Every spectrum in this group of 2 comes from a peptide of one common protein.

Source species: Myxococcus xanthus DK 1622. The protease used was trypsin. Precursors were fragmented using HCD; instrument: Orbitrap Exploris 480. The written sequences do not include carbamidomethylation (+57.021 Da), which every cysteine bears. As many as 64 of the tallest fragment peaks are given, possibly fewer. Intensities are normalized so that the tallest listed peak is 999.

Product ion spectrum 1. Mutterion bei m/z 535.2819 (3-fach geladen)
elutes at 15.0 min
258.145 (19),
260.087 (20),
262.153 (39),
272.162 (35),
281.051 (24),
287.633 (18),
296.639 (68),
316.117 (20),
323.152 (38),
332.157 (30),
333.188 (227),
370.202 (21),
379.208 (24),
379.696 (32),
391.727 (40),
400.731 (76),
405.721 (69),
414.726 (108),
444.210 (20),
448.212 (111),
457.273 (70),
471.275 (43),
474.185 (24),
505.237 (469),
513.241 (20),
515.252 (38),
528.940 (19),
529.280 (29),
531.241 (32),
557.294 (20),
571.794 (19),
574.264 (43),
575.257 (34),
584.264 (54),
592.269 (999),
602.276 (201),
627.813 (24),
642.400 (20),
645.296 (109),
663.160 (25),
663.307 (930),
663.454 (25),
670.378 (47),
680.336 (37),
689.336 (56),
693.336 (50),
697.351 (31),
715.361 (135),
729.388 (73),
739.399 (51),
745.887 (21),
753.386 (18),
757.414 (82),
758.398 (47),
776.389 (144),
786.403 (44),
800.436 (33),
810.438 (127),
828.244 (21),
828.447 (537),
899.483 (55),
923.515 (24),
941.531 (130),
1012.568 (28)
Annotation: internal KE = 258.145; internal SGD = 260.087; y2 = 262.153; internal SAL = 272.162; y6-H2O 2+ = 287.633; y6 2+ = 296.639; internal EGE = 316.117; y7-H2O 2+ = 323.152; y7 2+ = 332.157; y3 = 333.188; b7-H2O 2+ = 370.202; b7 2+ = 379.208; y8-H2O 2+ = 379.696; b8-H2O 2+ = 405.721; b8 2+ = 414.726; internal KEGE = 444.210; y4 = 448.212; b9 2+ = 471.275; y5 = 505.237; p-H2O 3+ = 529.280; y6-H2O = 574.264; y6 = 592.269; b13-NH3 2+ = 627.813; y7-H2O = 645.296; y7 = 663.307; b6 = 670.378; y14-H2O 2+ = 680.336; y14 2+ = 689.336; b15 2+ = 715.361; b7-H2O = 739.399; b7 = 757.414; y8 = 776.389; b8-H2O = 810.438; b8 = 828.447; b9-H2O = 923.515; b9 = 941.531; b10 = 1012.568
Matches:
  LLKEGESALASGDASR [0.99]

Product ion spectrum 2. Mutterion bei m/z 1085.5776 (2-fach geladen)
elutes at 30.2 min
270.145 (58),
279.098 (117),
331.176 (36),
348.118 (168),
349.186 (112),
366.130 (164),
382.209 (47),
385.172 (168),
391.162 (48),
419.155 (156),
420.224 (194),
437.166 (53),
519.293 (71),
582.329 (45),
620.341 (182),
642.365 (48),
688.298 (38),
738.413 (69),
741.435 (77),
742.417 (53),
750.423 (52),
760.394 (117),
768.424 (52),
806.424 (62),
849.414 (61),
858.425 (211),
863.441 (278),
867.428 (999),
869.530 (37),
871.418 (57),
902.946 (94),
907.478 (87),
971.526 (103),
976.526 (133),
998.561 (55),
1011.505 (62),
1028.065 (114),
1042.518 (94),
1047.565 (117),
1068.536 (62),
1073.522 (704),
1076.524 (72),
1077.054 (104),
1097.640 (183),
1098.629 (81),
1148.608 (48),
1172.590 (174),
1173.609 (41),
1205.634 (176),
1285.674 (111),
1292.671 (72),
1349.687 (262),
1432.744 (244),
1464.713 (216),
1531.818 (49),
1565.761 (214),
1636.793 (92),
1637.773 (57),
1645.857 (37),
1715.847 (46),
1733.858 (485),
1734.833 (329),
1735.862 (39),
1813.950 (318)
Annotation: internal PANV = 382.209; internal PANVFL = 642.365; b7 = 738.413; y8 = 760.394; b16 2+ = 806.424; y18 2+ = 907.478; y19 2+ = 971.526; b9 = 998.561; y20 2+ = 1028.065; y11 = 1073.522; b10 = 1097.640; y12 = 1172.590; y13 = 1285.674; y14 = 1432.744; y15 = 1531.818; y16 = 1645.857; y18 = 1813.950
Matches:
  DLKPANVFLVPTDSGGVVGER [0.99]

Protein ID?
Serine/threonine protein kinase (MXAN_6183, Q1CZ59).

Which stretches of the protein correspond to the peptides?
DLKPANVFLVPTDSGGVVGER (143-163), LLKEGESALASGDASR (596-611).

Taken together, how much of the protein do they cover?
The protein has 671 residues and they cover 37 of them (6%).